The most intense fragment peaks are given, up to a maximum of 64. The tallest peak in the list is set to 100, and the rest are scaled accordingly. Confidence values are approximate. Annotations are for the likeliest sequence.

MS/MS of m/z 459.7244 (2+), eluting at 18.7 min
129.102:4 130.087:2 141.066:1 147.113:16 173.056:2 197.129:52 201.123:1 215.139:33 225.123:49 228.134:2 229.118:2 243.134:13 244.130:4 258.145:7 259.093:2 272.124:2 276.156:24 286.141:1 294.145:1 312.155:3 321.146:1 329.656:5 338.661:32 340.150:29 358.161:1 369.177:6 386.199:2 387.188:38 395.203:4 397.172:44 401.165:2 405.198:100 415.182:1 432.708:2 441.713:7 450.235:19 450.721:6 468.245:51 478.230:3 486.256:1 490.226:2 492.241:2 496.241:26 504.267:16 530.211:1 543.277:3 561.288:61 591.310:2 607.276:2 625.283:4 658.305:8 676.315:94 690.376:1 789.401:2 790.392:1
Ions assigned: 147.11 y1 +K; 276.16 y2 +E; 405.20 y3 +E; 504.27 y4 +V; 561.29 y5 +G; 676.32 y6 +D; 338.66 y6 2+; 789.40 y7 +L; 395.20 y7 2+; 243.13 b2 +EL; 358.16 b3 +D; 415.18 b4 +G; 129.10 y1-H2O; 130.09 y1-NH3; 258.15 y2-H2O; 387.19 y3-H2O; 486.26 y4-H2O; 543.28 y5-H2O; 658.31 y6-H2O; 329.66 y6-H2O 2+; 386.20 y7-H2O 2+; 225.12 b2-H2O; 340.15 b3-H2O; 397.17 b4-H2O; 496.24 b5-H2O; 625.28 b6-H2O; 215.14 a2; 450.72 p-H2O 2+; 173.06 int. DG; 201.12 int. LD-CO; 229.12 int. LD; 259.09 int. EE; 272.12 int. DGV; 286.14 int. LDG; 401.17 int. DGVE
Hits:
1. ELDGVEEK: very high
PTMs: none | Molecular formula: C38H63N9O17 | Calculated monoisotopic mass: 917.4342 Da | Mass error: +0.1 ppm | Matched intensity: 80% | Bonds covered: 7 of 7 | Precursor neutral mass: 917.434 Da | Order taken from the database: none

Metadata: Experimental condition: run type: standard. MS/MS fragmentation: HCD. Sample: chemically synthesised peptides.